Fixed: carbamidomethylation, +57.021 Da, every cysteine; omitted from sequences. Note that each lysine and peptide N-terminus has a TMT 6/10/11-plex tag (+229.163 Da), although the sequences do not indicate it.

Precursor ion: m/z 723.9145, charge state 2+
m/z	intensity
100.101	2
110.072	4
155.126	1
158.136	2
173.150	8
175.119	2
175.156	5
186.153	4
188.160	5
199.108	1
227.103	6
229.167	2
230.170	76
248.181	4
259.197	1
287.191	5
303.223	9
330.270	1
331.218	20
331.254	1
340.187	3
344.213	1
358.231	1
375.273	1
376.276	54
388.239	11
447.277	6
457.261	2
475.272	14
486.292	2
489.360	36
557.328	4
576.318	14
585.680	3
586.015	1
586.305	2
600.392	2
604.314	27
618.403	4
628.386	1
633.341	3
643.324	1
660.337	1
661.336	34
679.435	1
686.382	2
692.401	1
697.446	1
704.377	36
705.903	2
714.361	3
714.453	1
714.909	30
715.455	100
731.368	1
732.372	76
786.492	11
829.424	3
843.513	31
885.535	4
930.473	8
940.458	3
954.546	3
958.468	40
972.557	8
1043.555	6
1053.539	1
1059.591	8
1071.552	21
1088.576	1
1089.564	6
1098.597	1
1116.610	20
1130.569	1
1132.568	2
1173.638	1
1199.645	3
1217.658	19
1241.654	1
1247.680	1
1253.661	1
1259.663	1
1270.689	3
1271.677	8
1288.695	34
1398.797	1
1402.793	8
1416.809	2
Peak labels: y1 376.28 | y2 489.36 | y3 618.40 | y4 715.46 | y5 786.49 | y6 843.51 | y7 972.56 | y8 1059.59 | y9 1116.61 | b1 331.22 | b2 388.24 | b3 475.27 | b4 604.31 | b5 661.34 | b6 732.37 | b7 829.42 | b8 958.47 | b9 1071.55 | y3-H2O 600.39 | y4-H2O 697.45 | y7-H2O 954.55 | y9-H2O 1098.60 | b3-H2O 457.26 | b4-H2O 586.31 | b5-H2O 643.32 | b6-H2O 714.36 | b8-H2O 940.46 | b9-H2O 1053.54 | a1 303.22 | a3 447.28 | a4 576.32 | a5 633.34 | a6 704.38 | a8 930.47 | a9 1043.56 | parent-H2O^2+ 714.91 | internal PE-CO 199.11 | internal PE 227.10 | internal PEI 340.19 | whole tag 230.17
Proposed peptide: TGSEGAPEIK
Assignment confidence: confident, 99%
Also possible: nothing close
Chemical formula: C57[13C]8H109N13[15N]2O21
Theoretical neutral mass: 1445.8132 Da
Matched intensity: 81%
Backbone bonds with an ion: 9 of 9
Measured neutral mass: 1445.814 Da

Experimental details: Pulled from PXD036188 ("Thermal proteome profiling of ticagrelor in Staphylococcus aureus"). The material is from Staphylococcus aureus. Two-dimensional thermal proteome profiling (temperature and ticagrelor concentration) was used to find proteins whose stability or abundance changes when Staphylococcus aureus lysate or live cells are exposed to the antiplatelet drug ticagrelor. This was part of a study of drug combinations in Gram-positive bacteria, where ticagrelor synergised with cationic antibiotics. Proteins were subjected to digestion with trypsin. The measurements were made on Q Exactive.